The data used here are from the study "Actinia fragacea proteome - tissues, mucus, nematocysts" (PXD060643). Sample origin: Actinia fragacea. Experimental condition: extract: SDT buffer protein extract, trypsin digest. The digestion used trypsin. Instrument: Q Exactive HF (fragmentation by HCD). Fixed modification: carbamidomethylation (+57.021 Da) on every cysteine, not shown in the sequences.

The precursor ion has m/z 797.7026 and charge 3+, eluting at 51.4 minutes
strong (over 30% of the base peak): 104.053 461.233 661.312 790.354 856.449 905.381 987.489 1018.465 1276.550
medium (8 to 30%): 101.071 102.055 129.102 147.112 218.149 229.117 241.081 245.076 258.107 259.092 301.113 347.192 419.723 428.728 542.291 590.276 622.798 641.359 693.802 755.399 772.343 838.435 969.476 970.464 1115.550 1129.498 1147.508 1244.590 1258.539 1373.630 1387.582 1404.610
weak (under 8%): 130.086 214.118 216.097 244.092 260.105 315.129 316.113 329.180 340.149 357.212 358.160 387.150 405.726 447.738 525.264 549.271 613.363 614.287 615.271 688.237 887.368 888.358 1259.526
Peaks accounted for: 905.381 y8 | 1018.465 y9 | 856.449 b8 | 987.489 b9 | 661.312 y6 | 104.053 imm(M) | 790.354 y7 | 461.233 y4 | 1276.550 y11 | 641.359 b6 | 590.276 y5 | 1147.508 y10 | 129.102 y1-H2O | 428.728 b8++ | 755.399 b7 | 258.107 QE internal | 218.149 y2 | 241.081 EE-H2O internal | 101.071 imm(Q) | 102.055 imm(E) | 1115.550 b10 | 622.798 b11++ | 838.435 b8-H2O | 1373.630 b12 | 1387.582 y12-NH3 | 542.291 b5 | 1244.590 b11 | 259.092 EE internal | 772.343 y7-H2O | 1404.610 y12 | 419.723 b8-H2O++ | 1129.498 y10-H2O | 245.076 DE internal | 147.112 y1 | 970.464 b9-NH3 | 347.192 y3 | 693.802 y12-H2O++ | 969.476 b9-H2O | 229.117 LD internal | 1258.539 y11-H2O | 301.113 DGQ internal | 216.097 NT internal | 329.180 y3-H2O | 525.264 b5-NH3 | 387.150 QEE internal | 260.105 MQ internal | 130.086 y1-NH3 | 315.129 AEN internal | 887.368 y8-H2O | 316.113 DEA internal | 888.358 y8-NH3 | 1259.526 y11-NH3 | 244.092 EN internal | 614.287 b11-NH3++ | 358.160 ELD internal | 613.363 a6 | 214.118 VN internal | 340.149 ELD-H2O internal | 549.271 b10-H2O++ | 357.212 b3
First choice: KLDGQVNTMQEELDEAENEAK - firm
PTMs: none | Calculated monoisotopic mass: 2390.0907 Da | Precursor error: -2.0 ppm | Intensity explained: 98% | Cleavages seen: 17 of 20 | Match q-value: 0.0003 | Protein match: Myosin heavy chain, striated muscle-like isoform X1 (LOC116299520, A0A6P8IE54) | Position in protein: 1719-1739 | Neutral mass: 2390.086 Da | Residues whose order the peaks leave open: K1-D3, G4-Q5